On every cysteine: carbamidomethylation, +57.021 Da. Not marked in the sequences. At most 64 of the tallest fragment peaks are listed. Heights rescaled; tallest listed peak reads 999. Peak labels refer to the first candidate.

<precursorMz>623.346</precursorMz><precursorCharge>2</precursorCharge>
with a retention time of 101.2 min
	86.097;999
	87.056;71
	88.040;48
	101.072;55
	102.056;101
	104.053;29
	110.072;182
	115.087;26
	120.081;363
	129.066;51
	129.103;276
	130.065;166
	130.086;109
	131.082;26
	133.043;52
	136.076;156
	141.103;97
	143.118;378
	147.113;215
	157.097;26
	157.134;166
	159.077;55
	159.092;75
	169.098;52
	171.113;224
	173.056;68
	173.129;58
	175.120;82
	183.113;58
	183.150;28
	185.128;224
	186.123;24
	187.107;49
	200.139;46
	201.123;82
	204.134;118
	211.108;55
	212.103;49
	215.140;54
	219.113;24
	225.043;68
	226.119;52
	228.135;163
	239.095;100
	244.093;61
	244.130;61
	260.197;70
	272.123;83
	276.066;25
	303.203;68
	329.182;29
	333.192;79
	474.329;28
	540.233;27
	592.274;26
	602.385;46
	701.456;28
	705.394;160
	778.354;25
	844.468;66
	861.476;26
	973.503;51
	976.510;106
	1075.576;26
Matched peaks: 86.097 -> imm L/I, 143.118 -> a2, 129.103 -> y1-H2O, 171.113 -> b2, 147.113 -> y1, 130.086 -> y1-NH3, 976.510 -> y8, 260.197 -> y2, 844.468 -> y7-NH3, 101.072 -> imm Q, 133.043 -> imm C(cam), 88.040 -> imm D, 602.385 -> y5, 329.182 -> int(VQT), 701.456 -> y6, 474.329 -> y4, 861.476 -> y7, 1075.576 -> y9
Proposed peptides:
- GIVDCVQTIIK (99%)
Modifications: only the fixed ones; Formula: C54H96N14O17S; Neutral mass: 1244.677 Da; Order not fixed by the main ion series: G1-I2, T8-I9

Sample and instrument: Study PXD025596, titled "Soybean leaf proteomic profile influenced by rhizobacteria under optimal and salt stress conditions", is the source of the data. The sample material stems from Glycine max. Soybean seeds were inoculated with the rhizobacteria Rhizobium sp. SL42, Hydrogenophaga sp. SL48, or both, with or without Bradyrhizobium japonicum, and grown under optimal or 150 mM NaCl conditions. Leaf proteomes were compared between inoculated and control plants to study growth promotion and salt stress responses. Recorded for this sample: material: leaf; setting: growth chamber, vermiculite; time: 28 days after planting. Proteolytic enzyme: trypsin. Source instrument: Q Exactive HF.